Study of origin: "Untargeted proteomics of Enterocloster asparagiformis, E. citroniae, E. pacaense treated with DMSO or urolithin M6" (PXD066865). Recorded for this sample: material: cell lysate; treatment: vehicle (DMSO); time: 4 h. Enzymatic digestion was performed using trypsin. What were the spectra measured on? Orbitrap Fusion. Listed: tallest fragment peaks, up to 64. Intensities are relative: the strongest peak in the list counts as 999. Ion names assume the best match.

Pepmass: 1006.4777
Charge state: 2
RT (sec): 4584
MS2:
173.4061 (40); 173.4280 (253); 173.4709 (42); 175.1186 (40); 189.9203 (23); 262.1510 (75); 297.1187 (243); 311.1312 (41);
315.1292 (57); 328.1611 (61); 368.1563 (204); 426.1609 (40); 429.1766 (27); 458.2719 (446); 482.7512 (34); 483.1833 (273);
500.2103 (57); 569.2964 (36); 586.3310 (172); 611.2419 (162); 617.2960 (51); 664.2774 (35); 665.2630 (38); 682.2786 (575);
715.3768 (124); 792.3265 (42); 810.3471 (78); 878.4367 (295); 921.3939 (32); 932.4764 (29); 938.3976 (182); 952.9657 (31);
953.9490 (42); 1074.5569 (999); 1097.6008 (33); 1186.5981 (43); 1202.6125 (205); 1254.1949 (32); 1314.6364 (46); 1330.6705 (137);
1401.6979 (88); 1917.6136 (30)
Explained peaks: 175.1186 = y1 | 262.1510 = y2 | 458.2719 = y4 | 586.3310 = y5 | 715.3768 = y6 | 878.4367 = y7 | 1074.5569 = y9 | 1202.6125 = y10 | 1330.6705 = y11 | 297.1187 = b3 | 368.1563 = b4 | 483.1833 = b5 | 611.2419 = b6 | 682.2786 = b7 | 938.3976 = b9 | 792.3265 = b8-H2O | 315.1292 = QAD internal | 328.1611 = QAQ internal | 617.2960 = PVYEQ internal
Call: [Gln->pyro-Glu]-QGQADQAQQPVYEQPVSR, very strong, 99%
Calculated monoisotopic mass: 2010.9395 Da
Mass error: +0.7 ppm
Share of listed intensity explained: 79%
Backbone bonds with an ion: 13 of 17
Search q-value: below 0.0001
Measured neutral mass: 2010.941 Da
Stretches of unproven order: Q1-Q3, P10-V11, P15-V16